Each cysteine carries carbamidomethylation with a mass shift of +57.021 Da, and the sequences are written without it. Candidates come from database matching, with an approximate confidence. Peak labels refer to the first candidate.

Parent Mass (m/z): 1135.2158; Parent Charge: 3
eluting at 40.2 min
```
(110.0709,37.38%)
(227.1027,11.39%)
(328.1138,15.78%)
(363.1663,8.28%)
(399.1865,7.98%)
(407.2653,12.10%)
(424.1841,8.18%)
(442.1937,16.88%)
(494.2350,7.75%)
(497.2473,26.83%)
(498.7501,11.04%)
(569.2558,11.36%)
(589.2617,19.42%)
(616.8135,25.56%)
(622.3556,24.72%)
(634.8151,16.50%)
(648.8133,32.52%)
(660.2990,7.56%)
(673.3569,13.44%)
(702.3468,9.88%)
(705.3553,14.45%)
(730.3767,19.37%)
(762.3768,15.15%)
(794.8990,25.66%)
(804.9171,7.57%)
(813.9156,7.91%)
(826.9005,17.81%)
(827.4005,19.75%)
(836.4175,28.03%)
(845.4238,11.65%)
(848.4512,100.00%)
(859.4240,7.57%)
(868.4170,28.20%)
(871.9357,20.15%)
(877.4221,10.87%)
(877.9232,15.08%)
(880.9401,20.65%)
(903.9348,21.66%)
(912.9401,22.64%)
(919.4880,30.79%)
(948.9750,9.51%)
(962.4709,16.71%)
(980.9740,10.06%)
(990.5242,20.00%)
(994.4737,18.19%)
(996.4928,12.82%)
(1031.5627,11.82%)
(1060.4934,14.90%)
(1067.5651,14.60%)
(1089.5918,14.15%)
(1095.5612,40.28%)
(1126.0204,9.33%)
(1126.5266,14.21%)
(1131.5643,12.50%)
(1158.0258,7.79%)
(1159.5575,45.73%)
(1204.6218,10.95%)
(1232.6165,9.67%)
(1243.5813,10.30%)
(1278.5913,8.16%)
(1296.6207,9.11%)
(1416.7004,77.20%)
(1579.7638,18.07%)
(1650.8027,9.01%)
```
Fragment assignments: 110.0709 (imm(H)) | 227.1027 (int. PE) | 328.1138 (int. PDD) | 363.1663 (int. SQF) | 407.2653 (y3) | 442.1937 (int. PESQ) | 494.2350 (int. HLNE) | 497.2473 (b4) | 569.2558 (int. PDDVAA) | 589.2617 (int. PESQF) | 622.3556 (y5) | 648.8133 (b11²⁺) | 702.3468 (int. PESQFI) | 705.3553 (b12²⁺) | 762.3768 (b13²⁺) | 826.9005 (b14²⁺) | 827.4005 (b14²⁺ isotope) | 848.4512 (y7) | 868.4170 (b15-H2O²⁺) | 877.4221 (b15²⁺) | 877.9232 (b15²⁺ isotope) | 903.9348 (b16-H2O²⁺) | 912.9401 (b16²⁺) | 919.4880 (y8) | 990.5242 (y9) | 994.4737 (b17²⁺) | 996.4928 (b9-CH4SO) | 1060.4934 (b9) | 1089.5918 (y10) | 1095.5612 (b10-CH4SO) | 1131.5643 (a10) | 1158.0258 (b20²⁺) | 1159.5575 (b10) | 1204.6218 (y11) | 1232.6165 (b11-CH4SO) | 1278.5913 (b23²⁺) | 1296.6207 (b11) | 1416.7004 (y13) | 1579.7638 (y14) | 1650.8027 (y15)
Best hit: RQPDM[Oxidation]VM[Oxidation]VAVHLNETAYPDDVAAPESQFIK 99%
Formula: C148H231N39O49S2; Precursor mass error: +0.9 ppm; Share of listed intensity explained: 72%; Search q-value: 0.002; Observed mass: 3402.626 Da

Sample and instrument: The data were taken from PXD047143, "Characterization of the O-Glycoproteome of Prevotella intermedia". Sample source (organism): Prevotella intermedia ATCC 25611 = DSM 20706. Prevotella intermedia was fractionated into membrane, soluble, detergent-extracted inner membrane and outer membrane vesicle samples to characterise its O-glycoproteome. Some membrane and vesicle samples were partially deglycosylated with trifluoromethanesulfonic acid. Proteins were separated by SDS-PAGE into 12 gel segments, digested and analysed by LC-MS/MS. Experimental condition: strain: ATCC 25611. Protease for the digest: trypsin. Measured on Orbitrap Fusion Lumos.